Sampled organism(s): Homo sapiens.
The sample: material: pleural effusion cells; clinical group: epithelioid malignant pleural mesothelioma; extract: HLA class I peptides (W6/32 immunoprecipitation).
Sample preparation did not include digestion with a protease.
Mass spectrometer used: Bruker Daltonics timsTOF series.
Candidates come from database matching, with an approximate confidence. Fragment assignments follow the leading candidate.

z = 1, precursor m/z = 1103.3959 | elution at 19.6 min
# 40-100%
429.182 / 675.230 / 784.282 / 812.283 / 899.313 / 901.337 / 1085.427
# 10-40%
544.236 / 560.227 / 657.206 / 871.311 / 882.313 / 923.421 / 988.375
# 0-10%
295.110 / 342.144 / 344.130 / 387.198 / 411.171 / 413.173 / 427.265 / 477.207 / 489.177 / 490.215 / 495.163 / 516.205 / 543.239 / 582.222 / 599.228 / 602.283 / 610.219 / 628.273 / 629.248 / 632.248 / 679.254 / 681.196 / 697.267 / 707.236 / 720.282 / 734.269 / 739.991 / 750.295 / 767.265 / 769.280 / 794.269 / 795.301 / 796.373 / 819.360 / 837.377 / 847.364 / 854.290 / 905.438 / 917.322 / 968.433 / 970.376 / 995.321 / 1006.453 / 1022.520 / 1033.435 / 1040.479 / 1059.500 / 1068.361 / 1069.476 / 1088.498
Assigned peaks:
- 429.182: y3 +HSW
- 560.227: y4 +M
- 901.337: y7 +PED
- 988.375: y8 +S
- 675.230: b6
- 812.283: b7 +H
- 899.313: b8 +S
- 411.171: y3-H2O
- 970.376: y8-H2O
- 657.206: b6-H2O
- 794.269: b7-H2O
- 784.282: a7
- 871.311: a8
- 610.219: int PEDMH
Top hit: DSPEDMHSW (99%)
Modified residues: none | Calculated mass: 1102.4026 Da | Precursor error: -12.6 ppm | Explained intensity: 56% | Cleavages seen: 6 of 8 | Measured neutral mass: 1102.389 Da